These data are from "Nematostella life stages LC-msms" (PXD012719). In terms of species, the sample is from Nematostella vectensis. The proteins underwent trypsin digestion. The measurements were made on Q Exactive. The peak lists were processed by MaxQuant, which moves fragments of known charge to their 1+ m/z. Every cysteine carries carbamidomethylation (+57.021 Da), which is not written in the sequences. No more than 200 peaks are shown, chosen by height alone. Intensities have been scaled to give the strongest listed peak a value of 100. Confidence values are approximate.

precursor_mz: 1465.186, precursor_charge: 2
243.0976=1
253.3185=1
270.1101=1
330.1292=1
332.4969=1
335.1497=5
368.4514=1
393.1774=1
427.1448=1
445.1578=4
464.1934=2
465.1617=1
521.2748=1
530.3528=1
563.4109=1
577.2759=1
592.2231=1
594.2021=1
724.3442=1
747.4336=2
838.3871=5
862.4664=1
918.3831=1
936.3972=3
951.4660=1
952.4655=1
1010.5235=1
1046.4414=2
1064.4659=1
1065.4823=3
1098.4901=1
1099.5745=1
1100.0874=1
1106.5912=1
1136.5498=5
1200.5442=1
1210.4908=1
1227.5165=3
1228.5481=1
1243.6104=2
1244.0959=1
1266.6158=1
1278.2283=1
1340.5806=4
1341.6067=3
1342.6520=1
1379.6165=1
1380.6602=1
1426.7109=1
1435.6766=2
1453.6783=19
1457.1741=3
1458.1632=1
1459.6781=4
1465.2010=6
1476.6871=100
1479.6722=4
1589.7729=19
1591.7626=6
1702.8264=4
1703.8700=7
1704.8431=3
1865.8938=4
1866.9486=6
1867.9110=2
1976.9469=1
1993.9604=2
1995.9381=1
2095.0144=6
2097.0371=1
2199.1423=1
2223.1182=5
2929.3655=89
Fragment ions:
335.1497 → y2
464.1934 → y3
577.2759 → y4
724.3442 → y5
838.3871 → y6
951.4660 → y7
1136.5498 → y9
1476.6871 → y12
1589.7729 → y13
1993.9604 → y16
2095.0144 → y17
2223.1182 → y18
243.0976 → b2
330.1292 → b3
445.1578 → b4
592.2231 → b5
936.3972 → b8
1227.5165 → b10
1453.6783 → b12
1459.6781 → y12-NH3
1976.9469 → y16-NH3
427.1448 → b4-H2O
918.3831 → b8-H2O
1046.4414 → b9-H2O
1210.4908 → b10-NH3
1435.6766 → b12-H2O
2929.3655 → precursor
393.1774 → internal TQY
465.1617 → internal SDFD
521.2748 → internal KTQY
Putative peptide: (+42.01)-AESDFDKTQYIIPNEANINFLECR
Confidence in the match: 99%
Mods: acetylation on the N-terminus
Backbone bonds with an ion: 17 of 23
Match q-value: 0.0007
Protein match: Dipeptidyl peptidase 3 (dpp3, A7RZW4)
Residues: 2-25
Protein's organism: Nematostella vectensis
Residues the ladder does not order: A1-E2, Q9-Y10, P13-E15, A16-N17, C23-R24